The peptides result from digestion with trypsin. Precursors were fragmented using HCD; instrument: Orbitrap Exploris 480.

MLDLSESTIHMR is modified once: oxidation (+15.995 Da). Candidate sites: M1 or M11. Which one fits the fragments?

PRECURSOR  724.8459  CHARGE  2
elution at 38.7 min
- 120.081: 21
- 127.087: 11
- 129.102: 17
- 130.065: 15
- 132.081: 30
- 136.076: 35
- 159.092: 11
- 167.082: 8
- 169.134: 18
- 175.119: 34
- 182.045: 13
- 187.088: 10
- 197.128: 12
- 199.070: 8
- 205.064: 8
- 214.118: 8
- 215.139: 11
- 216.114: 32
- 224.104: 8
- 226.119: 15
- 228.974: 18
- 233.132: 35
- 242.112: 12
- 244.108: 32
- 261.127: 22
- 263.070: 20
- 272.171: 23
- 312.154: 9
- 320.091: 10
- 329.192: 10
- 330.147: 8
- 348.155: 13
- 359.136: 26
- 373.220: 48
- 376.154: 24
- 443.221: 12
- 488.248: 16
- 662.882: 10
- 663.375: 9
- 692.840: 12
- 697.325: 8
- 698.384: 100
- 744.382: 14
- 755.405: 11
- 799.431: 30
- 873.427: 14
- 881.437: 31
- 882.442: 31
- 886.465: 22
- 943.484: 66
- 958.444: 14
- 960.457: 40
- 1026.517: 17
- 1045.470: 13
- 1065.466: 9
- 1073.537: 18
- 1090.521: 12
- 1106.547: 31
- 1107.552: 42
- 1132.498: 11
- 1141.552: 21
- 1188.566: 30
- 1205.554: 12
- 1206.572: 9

The site of modification is M1; the peptide is M[Oxidation]LDLSESTIHMR. Supporting ion data: b3 at 376.154, y8 at 960.457 and y10 at 1188.566. Fit: M1, not M11.

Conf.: 0.99
Fragment ions: 960.46: y8; 233.13: a2; 175.12: y1; 1188.57: y10; 376.15: b3; 261.13: b2; 1073.54: y9; 744.38: y6; 873.43: y7; 348.16: a3; 197.13: b2-CH4SO; 443.22: y3; 312.15: b3-CH4SO
Likely co-fragmented peptide: GWDM[Oxidation]GSTPIDTPR [z=2] - 244.11: b2; 272.17: y2; 359.14: b3; 373.22: y3; 488.25: y4; 698.38: y6; 799.43: y7; 886.47: y8; 943.48: y9; 1090.52: y10; 1205.55: y11